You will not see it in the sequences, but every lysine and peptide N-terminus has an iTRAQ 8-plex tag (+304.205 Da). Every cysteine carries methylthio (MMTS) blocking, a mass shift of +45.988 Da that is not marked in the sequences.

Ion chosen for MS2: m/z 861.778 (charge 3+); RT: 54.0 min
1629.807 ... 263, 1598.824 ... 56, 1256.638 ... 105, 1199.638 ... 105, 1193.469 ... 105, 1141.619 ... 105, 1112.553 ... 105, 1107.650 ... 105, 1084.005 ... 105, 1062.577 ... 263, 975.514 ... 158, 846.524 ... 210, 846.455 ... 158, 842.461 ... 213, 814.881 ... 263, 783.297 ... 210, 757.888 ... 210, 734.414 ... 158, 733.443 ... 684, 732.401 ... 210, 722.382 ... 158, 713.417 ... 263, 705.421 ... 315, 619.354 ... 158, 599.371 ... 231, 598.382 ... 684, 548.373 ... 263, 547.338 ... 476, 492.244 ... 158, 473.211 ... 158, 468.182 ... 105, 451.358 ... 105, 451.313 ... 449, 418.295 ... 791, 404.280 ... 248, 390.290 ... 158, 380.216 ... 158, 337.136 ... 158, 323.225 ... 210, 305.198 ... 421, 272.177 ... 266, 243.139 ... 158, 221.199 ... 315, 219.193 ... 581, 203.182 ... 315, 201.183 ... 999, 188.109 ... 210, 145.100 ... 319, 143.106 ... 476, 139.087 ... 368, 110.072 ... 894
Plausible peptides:
1. IEWLESHQDADIEDFK	99%
Elemental formula: C102[13C]14H175N27[15N]2O37
Calculated mass: 2582.3114 Da
Explained intensity: 35%
Backbone bonds with an ion: 11 of 15
Protein match: Endoplasmic reticulum chaperone BiP (HSPA5, P11021)
Annotation:
imm H	110.072
b1	418.295
y1	451.313
internal SHQD	468.182
b2	547.338
y2	598.382
a3	705.421
y3	713.417
b11++	814.881
y4	842.461
b6	1062.577
y7	1141.619
b7	1199.638
y8	1256.638

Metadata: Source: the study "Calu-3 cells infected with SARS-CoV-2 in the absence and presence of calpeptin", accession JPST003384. Sampled organism(s): Homo sapiens. Conditions of this sample: strain: Calu-3; material: cells. The protease used was trypsin. Measured on TripleTOF 5600.